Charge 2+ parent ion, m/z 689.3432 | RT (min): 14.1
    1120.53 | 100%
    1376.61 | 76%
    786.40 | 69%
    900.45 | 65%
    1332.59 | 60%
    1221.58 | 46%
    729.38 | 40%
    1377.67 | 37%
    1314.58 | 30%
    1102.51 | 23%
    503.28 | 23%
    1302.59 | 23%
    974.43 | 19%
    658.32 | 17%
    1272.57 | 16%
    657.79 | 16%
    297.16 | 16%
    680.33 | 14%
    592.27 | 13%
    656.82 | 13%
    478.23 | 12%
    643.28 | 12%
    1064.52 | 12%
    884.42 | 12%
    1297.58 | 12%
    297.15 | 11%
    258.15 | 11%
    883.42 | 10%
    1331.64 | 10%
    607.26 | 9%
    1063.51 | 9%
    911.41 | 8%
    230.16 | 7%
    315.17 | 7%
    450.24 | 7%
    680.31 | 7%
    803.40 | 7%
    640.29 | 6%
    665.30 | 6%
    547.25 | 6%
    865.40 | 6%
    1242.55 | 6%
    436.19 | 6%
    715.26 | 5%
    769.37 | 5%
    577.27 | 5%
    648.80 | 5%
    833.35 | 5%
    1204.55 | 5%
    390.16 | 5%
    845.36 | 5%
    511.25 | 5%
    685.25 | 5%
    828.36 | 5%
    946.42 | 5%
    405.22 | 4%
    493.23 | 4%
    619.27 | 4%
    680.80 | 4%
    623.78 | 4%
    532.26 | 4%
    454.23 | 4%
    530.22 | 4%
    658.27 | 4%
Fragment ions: [(503.28, "y4"), (729.38, "y6 +PE"), (786.40, "y7 +G"), (900.45, "y8 +N"), (1063.51, "y9 +Y"), (532.26, "y9++"), (1120.53, "y10 +G"), (1221.58, "y11 +T"), (258.15, "b2 +(cam)-VT"), (315.17, "b3 +G"), (478.23, "b4 +Y"), (592.27, "b5 +N"), (1102.51, "b10"), (769.37, "y7-NH3"), (883.42, "y8-NH3"), (1204.55, "y11-NH3"), (297.16, "b3-H2O"), (450.24, "a4"), (680.33, "prec-H2O++"), (1377.67, "prec"), (436.19, "internal-TGYN"), (454.23, "internal-PENL")]
Ranking:
1. (cam)-VTGYNGPENLEK, 90%
Formula: C59H92N16O22 | Monoisotopic mass: 1376.6572 Da | Precursor mass error: +10.6 ppm | Explained intensity: 52% | Precursor neutral mass: 1376.672 Da | Residues the ladder does not order: P7-E8, N9-L10, E11-K12

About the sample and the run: Enzyme used for proteolysis: trypsin. The instrument used was timsTOF Pro.